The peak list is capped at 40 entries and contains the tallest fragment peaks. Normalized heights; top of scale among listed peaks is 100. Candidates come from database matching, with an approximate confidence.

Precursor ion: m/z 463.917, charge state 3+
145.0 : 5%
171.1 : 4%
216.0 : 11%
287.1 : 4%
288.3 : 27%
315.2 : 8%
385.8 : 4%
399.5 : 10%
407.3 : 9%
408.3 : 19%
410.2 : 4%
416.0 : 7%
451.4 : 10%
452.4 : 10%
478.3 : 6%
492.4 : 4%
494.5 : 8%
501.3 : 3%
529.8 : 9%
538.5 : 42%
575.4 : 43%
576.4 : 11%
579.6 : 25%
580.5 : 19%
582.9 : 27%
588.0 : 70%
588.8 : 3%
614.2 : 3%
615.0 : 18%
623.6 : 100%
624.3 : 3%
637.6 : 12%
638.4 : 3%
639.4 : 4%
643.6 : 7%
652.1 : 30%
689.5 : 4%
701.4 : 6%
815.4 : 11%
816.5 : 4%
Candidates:
1) SGAVKEENPAFIK (confidence 99%)
Modifications: none; Formula: C62H100N16O20; Theoretical neutral mass: 1388.7300 Da; Matched intensity: 67%; Bonds covered: 8 of 12; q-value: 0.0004; Order taken from the database: K5-E7, F11-K13
Peak labels:
145.0 : 5% "b2"
171.1 : 4% "unknown"
216.0 : 11% "b3"
287.1 : 4% "unknown"
288.3 : 27% "y5++"
315.2 : 8% "b4"
385.8 : 4% "unknown"
399.5 : 10% "unknown"
407.3 : 9% "y3"
408.3 : 19% "b8++"
410.2 : 4% "unknown"
416.0 : 7% "unknown"
451.4 : 10% "unknown"
452.4 : 10% "unknown"
478.3 : 6% "y4"
492.4 : 4% "b10++"
494.5 : 8% "unknown"
501.3 : 3% "unknown"
529.8 : 9% "unknown"
538.5 : 42% "y9++"
575.4 : 43% "y5"
576.4 : 11% "y5 isotope"
579.6 : 25% "unknown"
580.5 : 19% "unknown"
582.9 : 27% "unknown"
588.0 : 70% "y10++"
588.8 : 3% "unknown"
614.2 : 3% "unknown"
615.0 : 18% "unknown"
623.6 : 100% "y11++"
624.3 : 3% "unknown"
637.6 : 12% "unknown"
638.4 : 3% "unknown"
639.4 : 4% "unknown"
643.6 : 7% "unknown"
652.1 : 30% "y12++"
689.5 : 4% "y6"
701.4 : 6% "b7"
815.4 : 11% "b8"
816.5 : 4% "b8 isotope"

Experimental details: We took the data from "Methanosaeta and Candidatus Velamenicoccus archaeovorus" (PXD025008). Sample details: run type: fraction series; organism: Methanosaeta and Candidatus Velamenicoccus archaeovorus (enrichment culture); material: cells; medium: methanogenic medium with limonene as carbon source; fraction: gel slice 10. Protein cleavage by trypsin. The fragmentation method was CID, and the measurements were made on LTQ Orbitrap Velos. Fragment masses are of low resolution, good to about 0.5 m/z.